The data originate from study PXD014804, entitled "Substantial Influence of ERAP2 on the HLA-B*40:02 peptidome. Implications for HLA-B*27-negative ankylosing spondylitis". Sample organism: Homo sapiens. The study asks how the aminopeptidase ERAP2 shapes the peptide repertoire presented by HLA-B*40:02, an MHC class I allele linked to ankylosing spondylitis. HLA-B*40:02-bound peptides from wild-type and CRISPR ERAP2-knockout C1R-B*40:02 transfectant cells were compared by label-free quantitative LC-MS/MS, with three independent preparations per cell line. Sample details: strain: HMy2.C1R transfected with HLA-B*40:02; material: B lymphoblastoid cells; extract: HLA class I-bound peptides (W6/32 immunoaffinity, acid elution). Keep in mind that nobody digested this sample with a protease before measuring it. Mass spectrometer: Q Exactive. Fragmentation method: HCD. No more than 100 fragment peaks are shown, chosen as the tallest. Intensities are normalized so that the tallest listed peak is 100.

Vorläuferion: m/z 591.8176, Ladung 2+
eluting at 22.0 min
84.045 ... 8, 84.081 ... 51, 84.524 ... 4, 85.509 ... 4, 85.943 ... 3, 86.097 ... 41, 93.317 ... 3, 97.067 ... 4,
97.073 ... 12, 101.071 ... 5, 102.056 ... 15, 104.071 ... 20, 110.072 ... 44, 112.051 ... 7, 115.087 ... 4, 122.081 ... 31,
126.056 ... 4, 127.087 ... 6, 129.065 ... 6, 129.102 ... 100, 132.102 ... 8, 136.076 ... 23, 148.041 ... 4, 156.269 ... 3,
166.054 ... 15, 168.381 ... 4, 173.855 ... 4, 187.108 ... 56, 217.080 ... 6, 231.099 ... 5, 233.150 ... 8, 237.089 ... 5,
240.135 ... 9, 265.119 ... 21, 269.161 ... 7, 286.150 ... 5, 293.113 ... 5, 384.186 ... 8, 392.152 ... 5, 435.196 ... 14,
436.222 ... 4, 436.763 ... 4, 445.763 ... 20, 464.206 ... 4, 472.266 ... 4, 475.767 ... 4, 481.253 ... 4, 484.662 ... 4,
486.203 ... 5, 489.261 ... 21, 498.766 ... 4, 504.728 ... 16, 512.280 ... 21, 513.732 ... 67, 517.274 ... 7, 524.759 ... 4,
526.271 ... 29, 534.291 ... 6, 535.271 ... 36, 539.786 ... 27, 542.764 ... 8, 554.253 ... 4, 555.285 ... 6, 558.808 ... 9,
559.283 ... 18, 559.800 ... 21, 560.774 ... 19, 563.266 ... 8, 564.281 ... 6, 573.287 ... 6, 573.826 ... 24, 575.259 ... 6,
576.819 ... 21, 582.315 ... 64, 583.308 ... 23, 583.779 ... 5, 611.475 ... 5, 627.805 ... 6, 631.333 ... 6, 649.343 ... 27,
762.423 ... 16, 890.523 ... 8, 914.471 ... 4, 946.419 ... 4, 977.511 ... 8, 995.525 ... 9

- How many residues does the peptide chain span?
  The peptide is 9 residues long.

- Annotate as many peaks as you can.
  132.102 -> y(1) +L, 269.161 -> y(2) +H, 384.186 -> y(3) +D, 512.280 -> y(4) +K, 649.343 -> y(5) +H, 762.423 -> y(6) +I, 890.523 -> y(7) +K, 445.763 -> y(7)++, 293.113 -> b(2) +YE, 534.291 -> b(4) +KI, 914.471 -> b(7) +HKD, 526.271 -> b(8)++ +H, 631.333 -> y(5)-H2O, 436.763 -> y(7)-H2O++, 517.274 -> b(4)-NH3, 265.119 -> a(2), 583.308 -> precursor-NH3++, 84.045 -> Imm-E-H2O, 84.081 -> Imm-K-NH3, 86.097 -> Imm-L/I, 102.056 -> Imm-E, 110.072 -> Imm-H, 136.076 -> Imm-Y

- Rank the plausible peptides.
  YEKIHKDHL
Confidence in the match: very high

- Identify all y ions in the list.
  y1, y2, y3, y4, y5, y6 and y7.

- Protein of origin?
  Iron-responsive element-binding protein 2 (IREB2, P48200), residues 875 to 883.

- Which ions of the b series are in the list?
  b2, b4, b7 and b8.

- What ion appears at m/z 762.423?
  Ion: y(6). m/z: 762.423. Corresponds to the last 6 residues (IHKDHL), charge 1+.